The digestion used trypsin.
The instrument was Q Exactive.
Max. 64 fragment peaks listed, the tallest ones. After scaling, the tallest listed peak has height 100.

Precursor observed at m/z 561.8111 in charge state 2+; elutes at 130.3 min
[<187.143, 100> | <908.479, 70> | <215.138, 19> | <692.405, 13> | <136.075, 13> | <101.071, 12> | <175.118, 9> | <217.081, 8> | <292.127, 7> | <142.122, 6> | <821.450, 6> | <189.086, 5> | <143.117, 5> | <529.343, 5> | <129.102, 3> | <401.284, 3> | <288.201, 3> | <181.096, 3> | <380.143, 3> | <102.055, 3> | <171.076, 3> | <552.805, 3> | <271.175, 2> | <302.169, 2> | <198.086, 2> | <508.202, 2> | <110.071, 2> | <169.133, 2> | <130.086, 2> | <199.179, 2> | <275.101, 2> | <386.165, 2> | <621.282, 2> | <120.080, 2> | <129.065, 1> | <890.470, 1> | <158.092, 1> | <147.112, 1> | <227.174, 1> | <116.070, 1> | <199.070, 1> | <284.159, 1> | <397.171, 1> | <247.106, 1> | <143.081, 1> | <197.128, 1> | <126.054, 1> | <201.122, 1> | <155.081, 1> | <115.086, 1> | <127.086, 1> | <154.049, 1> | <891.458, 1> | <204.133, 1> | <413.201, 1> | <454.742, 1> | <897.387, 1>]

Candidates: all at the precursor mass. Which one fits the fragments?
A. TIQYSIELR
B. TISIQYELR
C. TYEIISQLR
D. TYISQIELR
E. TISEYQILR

E, peptide TISEYQILR.

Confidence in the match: almost certain
What each peak is:
imm. Q	101.071
imm. E	102.055
imm. Y	136.075
y1-NH3	158.092
y1	175.118
a2	187.143
internal-SE-CO	189.086
b2-H2O	197.128
internal-SE-H2O	199.070
internal-IL-CO	199.179
internal-IS	201.122
b2	215.138
internal-SE	217.081
internal-IL	227.174
y2-NH3	271.175
b3-H2O	284.159
y2	288.201
internal-YQ	292.127
b3	302.169
internal-SEY	380.143
y3	401.284
b4-H2O	413.201
y7++	454.742
internal-SEYQ	508.202
y4	529.343
precursor-H2O++	552.805
y5	692.405
y6	821.450
y7-H2O	890.470
y7-NH3	891.458
y7	908.479